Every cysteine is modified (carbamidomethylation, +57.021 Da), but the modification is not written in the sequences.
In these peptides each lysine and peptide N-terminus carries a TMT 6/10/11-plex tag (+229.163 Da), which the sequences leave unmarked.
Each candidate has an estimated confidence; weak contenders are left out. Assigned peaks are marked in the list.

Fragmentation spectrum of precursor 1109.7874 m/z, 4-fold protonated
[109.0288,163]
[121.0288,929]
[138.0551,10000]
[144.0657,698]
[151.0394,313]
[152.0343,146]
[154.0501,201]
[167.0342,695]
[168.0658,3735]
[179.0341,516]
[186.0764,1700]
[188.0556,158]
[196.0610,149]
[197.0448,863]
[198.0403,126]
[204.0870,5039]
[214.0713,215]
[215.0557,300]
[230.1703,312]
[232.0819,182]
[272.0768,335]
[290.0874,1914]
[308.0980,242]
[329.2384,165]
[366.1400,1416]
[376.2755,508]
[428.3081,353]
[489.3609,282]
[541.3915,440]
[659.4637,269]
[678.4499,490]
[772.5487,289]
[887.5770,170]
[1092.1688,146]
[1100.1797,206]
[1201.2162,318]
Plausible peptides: unidentified
Neutral mass: 4435.120 Da

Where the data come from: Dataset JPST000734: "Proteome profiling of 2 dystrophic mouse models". The analysed material came from Mus musculus. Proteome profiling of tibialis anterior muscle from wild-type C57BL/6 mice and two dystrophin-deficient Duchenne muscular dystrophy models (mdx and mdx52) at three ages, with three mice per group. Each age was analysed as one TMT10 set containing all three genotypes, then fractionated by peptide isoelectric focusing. Sample conditions: strain: C57BL/6 background; material: tibialis anterior muscle; health: mixed: healthy and Duchenne muscular dystrophy models; time: 80 weeks of age; multiplexed genotypes: wild type, mdx, mdx52 (3 mice each); fraction: IEF fraction 72. Protein digestion was performed with trypsin. Instrument: Q Exactive, HCD.